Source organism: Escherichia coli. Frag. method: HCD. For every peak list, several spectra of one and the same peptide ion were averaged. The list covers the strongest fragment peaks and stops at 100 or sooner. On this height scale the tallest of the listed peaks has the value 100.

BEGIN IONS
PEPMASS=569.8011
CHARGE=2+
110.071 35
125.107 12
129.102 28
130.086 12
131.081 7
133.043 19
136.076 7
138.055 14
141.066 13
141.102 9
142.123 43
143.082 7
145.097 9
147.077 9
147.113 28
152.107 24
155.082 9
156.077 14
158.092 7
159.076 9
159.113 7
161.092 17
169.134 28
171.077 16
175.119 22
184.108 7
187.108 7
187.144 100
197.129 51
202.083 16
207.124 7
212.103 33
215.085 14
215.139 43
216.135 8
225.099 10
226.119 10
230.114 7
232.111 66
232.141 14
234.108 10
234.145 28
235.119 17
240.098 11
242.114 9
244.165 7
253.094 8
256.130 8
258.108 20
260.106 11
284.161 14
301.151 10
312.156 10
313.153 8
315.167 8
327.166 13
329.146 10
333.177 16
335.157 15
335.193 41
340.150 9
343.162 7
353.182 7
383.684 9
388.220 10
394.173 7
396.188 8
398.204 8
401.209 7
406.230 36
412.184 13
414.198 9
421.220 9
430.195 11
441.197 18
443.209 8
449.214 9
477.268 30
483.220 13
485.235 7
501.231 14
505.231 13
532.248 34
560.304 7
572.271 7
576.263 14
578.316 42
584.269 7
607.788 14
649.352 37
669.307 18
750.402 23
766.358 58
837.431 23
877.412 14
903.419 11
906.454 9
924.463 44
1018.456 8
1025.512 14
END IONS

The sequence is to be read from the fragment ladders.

Since the precursor at m/z 569.8011 has charge 2+, its neutral mass is 1137.588 Da.

The y ions, taken from the C-terminus, build up from water plus a proton (19.018):
y1 147.113: +128.095 = K
y2 234.145: +87.032 = S
y3 335.193: +101.048 = T
y4 406.230: +71.037 = A
y5 477.268: +71.038 = A
y6 578.316: +101.048 = T
y7 649.352: +71.036 = A
y8 750.402: +101.050 = T
y9 837.431: +87.029 = S
y10 924.463: +87.032 = S
y11 1025.512: +101.049 = T
End of the y ladder to MH+: 113.08 = L/I

The spectrum is assigned to LTSSTATAATSK, calculated mass 1137.588 Da. The steps do not tell L from I, so the letters chosen there are not shown by the ladders.

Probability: 99%
Peak annotations:
ion	m/z
y1-H2O+	129.102
y1-NH3+	130.086
y1+	147.113
a2+	187.144
b2-H2O+	197.129
b2+	215.139
y2-H2O+	216.135
y2+	234.145
b3-H2O+	284.161
internal-ATAA	315.167
y3+	335.193
y4-H2O+	388.220
y4+	406.230
y5+	477.268
y6-H2O+	560.304
y6+	578.316
y7+	649.352
y8+	750.402
y9+	837.431
y10-H2O+	906.454
y10+	924.463
y11+	1025.512